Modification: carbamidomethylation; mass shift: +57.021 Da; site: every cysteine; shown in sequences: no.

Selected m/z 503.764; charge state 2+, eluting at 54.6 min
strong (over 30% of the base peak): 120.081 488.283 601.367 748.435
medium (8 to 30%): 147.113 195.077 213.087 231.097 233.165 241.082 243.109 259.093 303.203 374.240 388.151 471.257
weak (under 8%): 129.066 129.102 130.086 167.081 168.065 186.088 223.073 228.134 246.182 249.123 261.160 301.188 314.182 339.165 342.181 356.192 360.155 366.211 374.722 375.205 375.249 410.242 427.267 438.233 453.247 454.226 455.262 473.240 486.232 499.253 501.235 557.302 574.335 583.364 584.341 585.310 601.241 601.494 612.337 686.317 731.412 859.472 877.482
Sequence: EEFLNAGVK
P(correct): 99%
Chemical formula: C45H71N11O15
Share of listed intensity explained: 86%
Protein: Uncharacterized protein (RvY_17634-1, A0A1D1W2V1)
Protein's organism: Ramazzottius varieornatus
Measured neutral mass: 1005.513 Da
Marked peaks: 120.081 is imm(F), 488.283 is y5, 601.367 is y6, 748.435 is y7, 231.097 is a2, 374.240 is y4, 241.082 is b2-H2O, 233.165 is internal FL-CO, 303.203 is y3, 147.113 is y1, 259.093 is b2, 471.257 is y5-NH3, 243.109 is internal NAG, 388.151 is b3-H2O, 129.102 is y1-H2O, 374.722 is y7++, 130.086 is y1-NH3, 186.088 is internal NA, 246.182 is y2, 129.066 is internal AG, 261.160 is internal FL, 228.134 is internal LN, 584.341 is y6-NH3, 375.205 is internal FLN, 877.482 is y8, 686.317 is b6-H2O, 356.192 is internal LNAG, 731.412 is y7-NH3, 859.472 is y8-H2O, 301.188 is y6++, 501.235 is b4-H2O, 366.211 is y7-NH3++

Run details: Species listed for the study: Ramazzottius varieornatus and Hypsibius exemplaris. Storage cells from 100 starved adults per replicate isolated in HBSS, filtered (35 µm), processed with iST kit (lysis, trypsin digestion); nanoLC C18 120 min gradient, Orbitrap Exploris 480 with FAIMS (CV -45/-60), DDA HCD. Sample details: material: storage cells; treatment: starved 48 h. The protease used was trypsin. Fragmentation was carried out by HCD, with Orbitrap Exploris 480 as the instrument.